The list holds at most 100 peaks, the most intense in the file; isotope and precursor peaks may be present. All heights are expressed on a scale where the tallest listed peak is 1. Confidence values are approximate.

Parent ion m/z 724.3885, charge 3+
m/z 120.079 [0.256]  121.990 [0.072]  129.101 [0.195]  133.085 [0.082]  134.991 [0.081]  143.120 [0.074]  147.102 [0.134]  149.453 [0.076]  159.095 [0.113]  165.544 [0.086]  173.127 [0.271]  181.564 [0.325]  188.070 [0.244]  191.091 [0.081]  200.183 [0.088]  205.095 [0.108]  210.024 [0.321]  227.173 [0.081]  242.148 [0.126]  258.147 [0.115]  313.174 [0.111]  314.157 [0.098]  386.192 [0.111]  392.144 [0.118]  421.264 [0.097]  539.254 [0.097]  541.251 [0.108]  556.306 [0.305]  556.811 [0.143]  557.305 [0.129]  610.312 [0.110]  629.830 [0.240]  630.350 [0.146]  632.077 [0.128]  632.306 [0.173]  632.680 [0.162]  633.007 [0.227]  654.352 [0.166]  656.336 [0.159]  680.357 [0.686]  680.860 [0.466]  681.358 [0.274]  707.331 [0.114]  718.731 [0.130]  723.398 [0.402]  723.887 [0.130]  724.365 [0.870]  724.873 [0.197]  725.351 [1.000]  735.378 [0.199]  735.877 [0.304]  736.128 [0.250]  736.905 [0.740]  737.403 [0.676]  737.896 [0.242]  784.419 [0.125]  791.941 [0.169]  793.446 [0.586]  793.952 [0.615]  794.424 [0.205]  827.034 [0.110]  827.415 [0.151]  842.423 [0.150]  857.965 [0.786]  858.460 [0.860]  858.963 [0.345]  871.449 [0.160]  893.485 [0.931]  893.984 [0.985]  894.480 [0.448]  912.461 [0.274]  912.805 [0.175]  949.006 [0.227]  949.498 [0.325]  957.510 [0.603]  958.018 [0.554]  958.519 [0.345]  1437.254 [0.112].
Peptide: SGIQAELLTFPNSSPGLRRQ, probable
Monoisotopic mass: 2170.1495 Da
Precursor mass error: -2.7 ppm
Protein's organism: Homo sapiens
Order not shown by the fragments: S1-I3, P11-Q20
Peak assignments:
120.079  imm F
242.148  internal IQ
258.147  b3+
556.306  y10++
556.811  y10++ isotope
629.830  y11++
680.357  y12++
680.860  y12++ isotope
681.358  y12++ 2nd isotope
736.905  y13++
737.403  y13++ isotope
793.446  y14++
793.952  y14++ isotope
857.965  y15++
858.460  y15++ isotope
858.963  y15++ 2nd isotope
893.485  y16++
893.984  y16++ isotope
894.480  y16++ 2nd isotope
949.006  y17-NH3++
957.510  y17++
958.018  y17++ isotope
958.519  y17++ 2nd isotope

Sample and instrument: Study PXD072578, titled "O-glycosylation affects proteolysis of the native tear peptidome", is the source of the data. Sample source (organism): Homo sapiens. Sample conditions: material: tear fluid; extract: endogenous peptides (10 kDa filtrate). Protease: none. Note that the data were acquired on Orbitrap Eclipse with HCD fragmentation.